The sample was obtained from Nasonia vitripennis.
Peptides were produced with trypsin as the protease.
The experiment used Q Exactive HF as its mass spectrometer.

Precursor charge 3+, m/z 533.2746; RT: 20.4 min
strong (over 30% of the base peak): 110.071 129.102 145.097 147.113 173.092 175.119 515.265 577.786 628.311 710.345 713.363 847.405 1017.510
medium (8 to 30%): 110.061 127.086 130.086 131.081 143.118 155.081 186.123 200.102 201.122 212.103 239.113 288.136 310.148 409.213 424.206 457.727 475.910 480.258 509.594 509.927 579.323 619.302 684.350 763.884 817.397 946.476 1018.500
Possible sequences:
1. ATGITHAVHGNFSGTK - 99%
PTMs: none | Chemical formula: C69H108N22O22 | Monoisotopic mass: 1596.8009 Da | Precursor mass error: +0.7 ppm | Share of listed intensity explained: 70% | Bonds covered: 9 of 15 | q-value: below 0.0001 | From protein: Splicing factor 3B subunit 3 (A0A7M6URF9) | Position in protein: 11-26 | Protein's organism: Nasonia vitripennis
Fragment assignments:
m/z 147.113: y1
m/z 710.345: y7
m/z 847.405: y8
m/z 424.206: y8^2
m/z 946.476: y9
m/z 1017.510: y10
m/z 577.786: y11^2
m/z 628.311: y12^2
m/z 713.363: y14^2
m/z 475.910: y14^3
m/z 763.884: y15^2
m/z 509.594: y15^3
m/z 173.092: b2
m/z 129.102: y1-H2O
m/z 130.086: y1-NH3
m/z 619.302: y12-H2O^2
m/z 155.081: b2-H2O
m/z 212.103: b3-H2O
m/z 145.097: a2
m/z 239.113: internal TH
m/z 310.148: internal THA
m/z 110.071: immonium H
m/z 509.927: y15^3 M+1